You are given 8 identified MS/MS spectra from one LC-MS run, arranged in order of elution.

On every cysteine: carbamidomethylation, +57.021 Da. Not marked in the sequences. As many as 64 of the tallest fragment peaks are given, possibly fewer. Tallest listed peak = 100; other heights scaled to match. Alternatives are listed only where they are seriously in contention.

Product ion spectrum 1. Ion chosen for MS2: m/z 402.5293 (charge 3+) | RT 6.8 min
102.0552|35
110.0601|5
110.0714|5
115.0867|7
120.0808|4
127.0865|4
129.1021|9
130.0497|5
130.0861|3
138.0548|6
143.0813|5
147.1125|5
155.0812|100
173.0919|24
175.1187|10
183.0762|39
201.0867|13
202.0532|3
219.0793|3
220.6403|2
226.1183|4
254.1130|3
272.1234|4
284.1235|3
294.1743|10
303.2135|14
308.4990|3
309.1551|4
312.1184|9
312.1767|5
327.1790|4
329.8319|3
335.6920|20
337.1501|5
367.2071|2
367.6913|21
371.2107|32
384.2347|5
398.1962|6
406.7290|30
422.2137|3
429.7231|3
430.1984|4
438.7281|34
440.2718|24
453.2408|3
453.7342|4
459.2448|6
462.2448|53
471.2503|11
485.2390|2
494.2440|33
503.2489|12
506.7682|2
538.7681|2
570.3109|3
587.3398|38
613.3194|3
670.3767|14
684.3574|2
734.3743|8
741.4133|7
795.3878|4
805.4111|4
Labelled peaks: 147.1125: y1 +K; 303.2135: y2 +R; 440.2718: y3 +H; 220.6403: y3++; 587.3398: y4 +F; 294.1743: y4++; 734.3743: y5 +M[Oxidation]; 367.6913: y5++; 805.4111: y6 +A; 438.7281: y7++ +A; 503.2489: y8++ +E; 538.7681: y9++ +A; 201.0867: b2 +EA; 129.1021: y1-H2O; 130.0861: y1-NH3; 570.3109: y4-NH3; 670.3767: y5-CH4SO; 335.6920: y5-CH4SO++; 741.4133: y6-CH4SO; 406.7290: y7-CH4SO++; 471.2503: y8-CH4SO++; 494.2440: y8-H2O++; 506.7682: y9-CH4SO++; 183.0762: b2-H2O; 312.1184: b3-H2O; 102.0552: a1; 173.0919: a2; 115.0867: int(AA-CO); 143.0813: int(AA); 219.0793: int(AM[Oxidation]); 254.1130: int(AEA-H2O); 272.1234: int(AEA); 110.0714: H immonium; 120.0808: F immonium
Match: EAEAAM[Oxidation]FHRK
Match probability: 99%

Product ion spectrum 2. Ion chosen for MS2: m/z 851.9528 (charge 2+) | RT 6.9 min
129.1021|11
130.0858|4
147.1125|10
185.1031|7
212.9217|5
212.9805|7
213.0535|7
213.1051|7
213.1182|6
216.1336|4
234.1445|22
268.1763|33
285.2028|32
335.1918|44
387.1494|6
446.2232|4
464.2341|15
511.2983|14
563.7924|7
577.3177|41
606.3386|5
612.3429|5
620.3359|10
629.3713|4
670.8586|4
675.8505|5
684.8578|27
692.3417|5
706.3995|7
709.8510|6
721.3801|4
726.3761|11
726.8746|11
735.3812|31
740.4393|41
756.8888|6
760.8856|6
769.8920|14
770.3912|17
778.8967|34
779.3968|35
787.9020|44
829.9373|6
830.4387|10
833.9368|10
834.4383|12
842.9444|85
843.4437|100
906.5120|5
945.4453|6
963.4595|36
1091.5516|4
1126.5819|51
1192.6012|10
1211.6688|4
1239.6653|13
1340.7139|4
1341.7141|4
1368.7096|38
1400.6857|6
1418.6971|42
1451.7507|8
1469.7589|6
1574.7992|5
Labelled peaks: 147.1125: y1 +K; 234.1445: y2 +S; 335.1918: y3 +T; 464.2341: y4 +E; 577.3177: y5 +L; 692.3417: y6 +D; 963.4595: y9 +PSS; 1091.5516: y10 +K; 1192.6012: y11 +T; 1418.6971: y13 +PE; 709.8510: y13++; 1574.7992: y14 +R; 787.9020: y14++; 285.2028: b2 +KR; 511.2983: b4 +PE; 612.3429: b5 +T; 740.4393: b6 +K; 1126.5819: b10; 563.7924: b10++; 1239.6653: b11 +L; 620.3359: b11++; 1368.7096: b12 +E; 684.8578: b12++; 1469.7589: b13 +T; 735.3812: b13++; 778.8967: b14++ +S; 129.1021: y1-H2O; 130.0858: y1-NH3; 216.1336: y2-H2O; 446.2232: y4-H2O; 945.4453: y9-H2O; 1400.6857: y13-H2O; 779.3968: y14-NH3++; 268.1763: b2-NH3; 906.5120: b8-H2O; 675.8505: b12-H2O++; 1451.7507: b13-H2O; 726.3761: b13-H2O++; 726.8746: b13-NH3++; 769.8920: b14-H2O++; 770.3912: b14-NH3++; 1211.6688: a11; 1340.7139: a12; 842.9444: precursor-H2O++; 843.4437: precursor-NH3++; 387.1494: int(PSSD); 1341.7141: a12 iso1
Match: KRPETKPSSDLETSK
Match probability: 99%

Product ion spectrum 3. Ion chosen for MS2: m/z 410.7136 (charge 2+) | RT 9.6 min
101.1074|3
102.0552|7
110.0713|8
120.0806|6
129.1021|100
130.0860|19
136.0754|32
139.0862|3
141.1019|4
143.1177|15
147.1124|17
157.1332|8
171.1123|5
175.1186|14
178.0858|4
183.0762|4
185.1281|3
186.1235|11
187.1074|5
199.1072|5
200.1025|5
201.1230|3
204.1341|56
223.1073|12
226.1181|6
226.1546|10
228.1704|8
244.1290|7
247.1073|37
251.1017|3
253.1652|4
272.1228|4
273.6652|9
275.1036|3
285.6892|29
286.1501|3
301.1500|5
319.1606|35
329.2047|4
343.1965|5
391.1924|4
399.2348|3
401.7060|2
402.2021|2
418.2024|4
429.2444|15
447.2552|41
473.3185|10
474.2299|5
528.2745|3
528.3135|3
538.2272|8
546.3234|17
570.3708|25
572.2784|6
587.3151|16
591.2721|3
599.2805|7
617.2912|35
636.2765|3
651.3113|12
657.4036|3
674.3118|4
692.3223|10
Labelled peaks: 147.1124: y1 +K; 204.1341: y2 +G; 319.1606: y3 +D; 447.2552: y4 +K; 546.3234: y5 +V; 273.6652: y5++; 275.1036: b2 +[Gln->pyro-Glu]-QY; 617.2912: b5 +VKD; 674.3118: b6 +G; 129.1021: y1-H2O; 130.0860: y1-NH3; 186.1235: y2-H2O; 187.1074: y2-NH3; 301.1500: y3-H2O; 429.2444: y4-H2O; 528.3135: y5-H2O; 599.2805: b5-H2O; 247.1073: a2; 401.7060: precursor-H2O++; 402.2021: precursor-NH3++; 228.1704: int(VK); 244.1290: int(KD); 343.1965: int(VKD); 101.1074: K immonium; 136.0754: Y immonium
Match: [Gln->pyro-Glu]-QYVKDGK
Match probability: 99%

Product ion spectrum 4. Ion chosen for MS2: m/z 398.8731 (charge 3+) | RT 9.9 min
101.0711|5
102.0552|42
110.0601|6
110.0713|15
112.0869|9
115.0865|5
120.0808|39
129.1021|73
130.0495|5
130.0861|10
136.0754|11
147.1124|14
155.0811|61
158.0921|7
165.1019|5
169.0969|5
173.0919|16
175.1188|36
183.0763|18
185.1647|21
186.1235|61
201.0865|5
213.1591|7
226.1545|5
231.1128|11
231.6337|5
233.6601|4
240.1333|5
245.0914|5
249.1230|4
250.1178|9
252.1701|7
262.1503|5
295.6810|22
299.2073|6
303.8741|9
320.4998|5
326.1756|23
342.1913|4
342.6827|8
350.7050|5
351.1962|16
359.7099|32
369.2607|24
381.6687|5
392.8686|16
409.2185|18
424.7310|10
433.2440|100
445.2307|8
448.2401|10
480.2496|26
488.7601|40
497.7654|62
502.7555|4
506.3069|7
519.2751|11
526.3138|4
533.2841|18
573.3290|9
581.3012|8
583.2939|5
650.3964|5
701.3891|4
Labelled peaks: 175.1188: y1 +R; 231.6337: y3++ +MR; 295.6810: y4++ +K; 359.7099: y5++ +Q; 433.2440: y6++ +F; 497.7654: y7++ +E; 533.2841: y8++ +A; 201.0865: b2 +EA; 158.0921: y1-NH3; 445.2307: y3-NH3; 573.3290: y4-NH3; 701.3891: y5-NH3; 351.1962: y5-NH3++; 424.7310: y6-NH3++; 488.7601: y7-H2O++; 183.0763: b2-H2O; 102.0552: a1; 173.0919: a2; 392.8686: precursor-H2O+++; 101.0711: Q immonium; 112.0869: R-NH3 immonium; 120.0808: F immonium
Match: EAEFQKMRR
Match probability: 99%

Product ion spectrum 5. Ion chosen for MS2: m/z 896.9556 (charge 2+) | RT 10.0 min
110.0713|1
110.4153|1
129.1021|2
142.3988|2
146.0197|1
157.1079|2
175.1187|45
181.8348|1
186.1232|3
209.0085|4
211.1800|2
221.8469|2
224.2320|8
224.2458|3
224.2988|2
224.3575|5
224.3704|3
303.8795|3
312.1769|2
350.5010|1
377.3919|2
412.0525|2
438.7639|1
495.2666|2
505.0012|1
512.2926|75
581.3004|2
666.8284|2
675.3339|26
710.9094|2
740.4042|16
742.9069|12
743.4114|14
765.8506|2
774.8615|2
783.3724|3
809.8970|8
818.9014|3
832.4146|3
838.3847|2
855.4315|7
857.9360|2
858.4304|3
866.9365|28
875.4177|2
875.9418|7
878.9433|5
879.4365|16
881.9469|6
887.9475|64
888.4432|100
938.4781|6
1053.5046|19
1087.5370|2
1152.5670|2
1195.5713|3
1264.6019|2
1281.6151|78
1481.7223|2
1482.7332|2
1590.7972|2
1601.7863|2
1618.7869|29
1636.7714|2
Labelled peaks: 175.1187: y1 +R; 312.1769: y2 +H; 512.2926: y4 +SL; 740.4042: y6 +LD; 855.4315: y7 +D; 675.3339: y12++; 783.3724: y14++ +SE; 581.3004: b5; 938.4781: b9; 1053.5046: b10 +D; 1281.6151: b12 +LD; 1481.7223: b14 +SL; 1618.7869: b15 +H; 809.8970: b15++; 157.1079: y1-H2O; 495.2666: y4-NH3; 1195.5713: y11-NH3; 666.8284: y12-NH3++; 774.8615: y14-NH3++; 1590.7972: a15; 887.9475: precursor-H2O++; 888.4432: precursor-NH3++; 110.0713: H immonium; 1482.7332: b14 iso1
Match: KVSEHSGGRDLDSLHR
Match probability: 99%

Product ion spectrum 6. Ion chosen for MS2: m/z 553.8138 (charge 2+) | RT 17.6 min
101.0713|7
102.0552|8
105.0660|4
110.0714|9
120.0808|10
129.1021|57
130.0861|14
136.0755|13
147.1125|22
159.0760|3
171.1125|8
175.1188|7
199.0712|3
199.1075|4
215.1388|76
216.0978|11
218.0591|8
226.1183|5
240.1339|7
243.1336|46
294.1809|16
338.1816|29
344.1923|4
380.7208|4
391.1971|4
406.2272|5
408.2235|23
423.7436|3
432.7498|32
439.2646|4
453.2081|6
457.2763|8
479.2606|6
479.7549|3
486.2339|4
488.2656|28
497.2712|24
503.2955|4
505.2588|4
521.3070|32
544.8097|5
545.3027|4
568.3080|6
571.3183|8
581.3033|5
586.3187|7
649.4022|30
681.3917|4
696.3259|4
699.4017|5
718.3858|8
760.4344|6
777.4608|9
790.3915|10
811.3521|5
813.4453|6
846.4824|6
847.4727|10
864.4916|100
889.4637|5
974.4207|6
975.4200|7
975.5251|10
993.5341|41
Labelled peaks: 147.1125: y1 +K; 294.1809: y2 +F; 408.2235: y3 +N; 521.3070: y4 +L; 649.4022: y5 +K; 777.4608: y6 +Q; 864.4916: y7 +S; 432.7498: y7++; 993.5341: y8 +E; 497.2712: y8++; 243.1336: b2 +IE; 586.3187: b5 +SQK; 699.4017: b6 +L; 813.4453: b7 +N; 129.1021: y1-H2O; 130.0861: y1-NH3; 391.1971: y3-NH3; 503.2955: y4-H2O; 760.4344: y6-NH3; 380.7208: y6-NH3++; 846.4824: y7-H2O; 847.4727: y7-NH3; 423.7436: y7-H2O++; 975.5251: y8-H2O; 488.2656: y8-H2O++; 568.3080: b5-H2O; 681.3917: b6-H2O; 215.1388: a2; 544.8097: precursor-H2O++; 545.3027: precursor-NH3++; 216.0978: int(SQ); 344.1923: int(SQK); 457.2763: int(SQKL); 101.0713: Q immonium; 102.0552: E immonium; 120.0808: F immonium
Match: IESQKLNFK
Match probability: 99%

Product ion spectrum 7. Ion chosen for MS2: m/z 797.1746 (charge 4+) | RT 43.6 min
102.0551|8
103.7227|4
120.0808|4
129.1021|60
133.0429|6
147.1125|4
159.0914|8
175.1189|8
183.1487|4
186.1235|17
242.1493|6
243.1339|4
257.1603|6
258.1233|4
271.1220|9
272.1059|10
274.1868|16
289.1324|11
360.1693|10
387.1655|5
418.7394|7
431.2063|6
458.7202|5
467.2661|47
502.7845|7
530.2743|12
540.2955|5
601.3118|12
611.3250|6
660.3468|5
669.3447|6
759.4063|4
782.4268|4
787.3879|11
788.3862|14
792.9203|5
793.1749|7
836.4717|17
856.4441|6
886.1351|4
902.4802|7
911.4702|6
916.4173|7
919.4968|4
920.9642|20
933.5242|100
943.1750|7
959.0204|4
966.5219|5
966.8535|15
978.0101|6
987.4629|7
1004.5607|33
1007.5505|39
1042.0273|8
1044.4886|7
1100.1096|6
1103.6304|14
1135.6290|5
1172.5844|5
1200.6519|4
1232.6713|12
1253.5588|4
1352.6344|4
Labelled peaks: 175.1189: y1 +R; 274.1868: y2 +V; 611.3250: y5 +AHE; 836.4717: y7 +PK; 418.7394: y7++; 933.5242: y8 +P; 467.2661: y8++; 1004.5607: y9 +A; 502.7845: y9++; 1103.6304: y10 +V; 1232.6713: y11 +E; 902.4802: y16++; 959.0204: y17++ +L; 1007.5505: y18++ +P; 1100.1096: y20++ +GK; 1135.6290: y21++ +A; 886.1351: y24+++ +AWE; 966.5219: y27+++ +AAV; 289.1324: b2 +CK; 360.1693: b3 +A; 431.2063: b4 +A; 530.2743: b5 +V; 601.3118: b6 +A; 787.3879: b7 +W; 458.7202: b8++ +E; 987.4629: b9 +A; 1044.4886: b10 +G; 1172.5844: b11 +K; 856.4441: b16++; 920.9642: b17++ +E; 1042.0273: b19++ +IE; 257.1603: y2-NH3; 271.1220: b2-H2O; 272.1059: b2-NH3; 133.0429: a1; 792.9203: precursor-NH3++++; 186.1235: int(GK); 242.1493: int(AAV); 243.1339: int(IE); 258.1233: int(AW); 387.1655: int(AWE); 660.3468: int(PPKAHE); 669.3447: int(PLSIEE); 102.0551: E immonium; 159.0914: W immonium; 793.1749: precursor-NH3++++ iso1; 966.8535: y27+++ iso1
Match: CKAAVAWEAGKPLSIEEIEVAPPKAHEVR
Match probability: 98%

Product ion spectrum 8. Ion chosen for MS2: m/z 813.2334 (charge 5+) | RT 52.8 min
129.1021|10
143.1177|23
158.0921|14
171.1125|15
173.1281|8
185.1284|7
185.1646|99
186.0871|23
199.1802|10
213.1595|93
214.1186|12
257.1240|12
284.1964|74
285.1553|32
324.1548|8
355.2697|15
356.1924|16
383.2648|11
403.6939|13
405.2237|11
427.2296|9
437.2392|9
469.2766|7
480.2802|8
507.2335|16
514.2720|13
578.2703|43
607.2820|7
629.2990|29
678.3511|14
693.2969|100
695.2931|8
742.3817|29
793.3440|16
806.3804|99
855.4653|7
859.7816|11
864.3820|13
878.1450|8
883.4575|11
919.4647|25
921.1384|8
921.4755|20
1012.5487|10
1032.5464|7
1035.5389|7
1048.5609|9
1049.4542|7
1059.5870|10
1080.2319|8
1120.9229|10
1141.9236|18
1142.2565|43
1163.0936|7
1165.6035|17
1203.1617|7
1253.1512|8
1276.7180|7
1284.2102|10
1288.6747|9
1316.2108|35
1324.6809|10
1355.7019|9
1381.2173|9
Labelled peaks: 507.2335: y4; 578.2703: y5 +A; 693.2969: y6 +D; 806.3804: y7 +L; 403.6939: y7++; 919.4647: y8 +I; 1032.5464: y9 +L; 1355.7019: y12 +PPE; 678.3511: y12++; 1048.5609: y18++; 1203.1617: y21++ +PVL; 1316.2108: y23++ +PE; 1012.5487: y27+++; 1141.9236: y31+++; 1165.6035: y32+++ +A; 213.1595: b2 +VL; 284.1964: b3 +A; 383.2648: b4 +V; 158.0921: y1-NH3; 514.2720: y5-CH4SO; 629.2990: y6-CH4SO; 742.3817: y7-CH4SO; 855.4653: y8-CH4SO; 1284.2102: y23-CH4SO++; 480.2802: b5-NH3; 185.1646: a2; 355.2697: a4; 143.1177: int(AV-CO); 171.1125: int(AV); 185.1284: int(LA); 186.0871: int(NA); 214.1186: int(VN); 257.1240: int(NAA); 285.1553: int(AVN); 324.1548: int(PEP); 356.1924: int(AVNA); 405.2237: int(PAHV); 437.2392: int(LEPP); 1142.2565: y31+++ iso1
Match: VLAVNAAGESDPAHVPEPVLVKDRLEPPELILDANM[Oxidation]AR
Match probability: 90%

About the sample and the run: This one is from Homo sapiens. Experimental condition: material: right atrium biopsy; clinical group: mitral valve regurgitation; fraction: 9. The proteins underwent trypsin digestion. Instrument: Q Exactive (fragmentation by HCD).